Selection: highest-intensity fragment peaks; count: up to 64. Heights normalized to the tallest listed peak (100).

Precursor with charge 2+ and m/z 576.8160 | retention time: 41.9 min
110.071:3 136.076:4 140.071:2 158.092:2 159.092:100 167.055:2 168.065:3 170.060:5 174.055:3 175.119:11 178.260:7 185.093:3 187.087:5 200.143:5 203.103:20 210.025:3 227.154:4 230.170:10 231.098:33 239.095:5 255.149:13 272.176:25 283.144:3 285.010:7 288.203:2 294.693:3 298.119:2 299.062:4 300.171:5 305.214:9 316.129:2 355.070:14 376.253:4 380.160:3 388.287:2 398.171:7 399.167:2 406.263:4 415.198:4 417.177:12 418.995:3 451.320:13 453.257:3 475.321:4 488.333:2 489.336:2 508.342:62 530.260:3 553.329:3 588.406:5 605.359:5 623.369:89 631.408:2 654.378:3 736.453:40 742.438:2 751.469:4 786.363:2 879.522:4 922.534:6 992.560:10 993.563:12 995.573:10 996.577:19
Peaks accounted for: y1 +K(tmtpro) 451.320, y2 +G 508.342, y3 +D 623.369, y4 +L 736.453, y5 +W 922.534, b2 +TE 231.098, b3 +W 417.177, b4 +L 530.260, y3-H2O 605.359, y5-NH3 2+ 453.257, b3-H2O 399.167, a2 203.103, int. WL-CO 272.176, int. EW-H2O 298.119, int. WL 300.171, int. EW 316.129, int. WLD 415.198, W immonium 159.092, tag ion 305.214
Match: TEWLDGK(tmtpro) - strong, 95%
Elemental formula: C46[13C]7H82N10[15N]2O16 | Precursor error: +2.4 ppm | Share of listed intensity explained: 65% | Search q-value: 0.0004 | Taxon: Mus musculus | Measured neutral mass: 1151.617 Da | Order taken from the database: T1-E2

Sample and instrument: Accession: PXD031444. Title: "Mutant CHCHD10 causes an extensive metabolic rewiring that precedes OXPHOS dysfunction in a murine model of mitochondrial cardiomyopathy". Derived from Mus musculus. Sample conditions: material: heart. Cleaved with trypsin. MS/MS on Orbitrap Fusion Lumos, fragmentation by HCD.